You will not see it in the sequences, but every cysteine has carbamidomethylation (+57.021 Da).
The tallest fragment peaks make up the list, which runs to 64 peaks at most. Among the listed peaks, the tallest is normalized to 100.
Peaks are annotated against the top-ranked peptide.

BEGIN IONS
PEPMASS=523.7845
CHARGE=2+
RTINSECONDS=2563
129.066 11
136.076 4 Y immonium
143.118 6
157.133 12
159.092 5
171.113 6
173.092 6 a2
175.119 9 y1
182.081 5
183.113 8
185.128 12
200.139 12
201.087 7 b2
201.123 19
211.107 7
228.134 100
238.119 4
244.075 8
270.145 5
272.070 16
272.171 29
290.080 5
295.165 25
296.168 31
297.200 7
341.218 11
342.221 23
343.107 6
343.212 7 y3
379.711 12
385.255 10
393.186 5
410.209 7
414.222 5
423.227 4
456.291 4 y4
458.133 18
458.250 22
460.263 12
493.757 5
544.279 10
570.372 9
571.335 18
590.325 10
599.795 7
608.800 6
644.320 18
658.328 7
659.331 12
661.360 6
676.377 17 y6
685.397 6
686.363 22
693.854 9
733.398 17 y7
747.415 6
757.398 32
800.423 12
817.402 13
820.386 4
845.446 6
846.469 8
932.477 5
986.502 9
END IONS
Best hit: EALGGYLPAR
ID confidence: 0.90
Modifications: none; Calculated mass: 1045.5556 Da; Matched intensity: 9%; Measured neutral mass: 1045.554 Da; Residues whose order the peaks leave open: E1-A2, G5-Y6, P8-A9

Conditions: Enzymatic digestion was performed using trypsin. Fragment spectra were generated by HCD and measured on LTQ Orbitrap.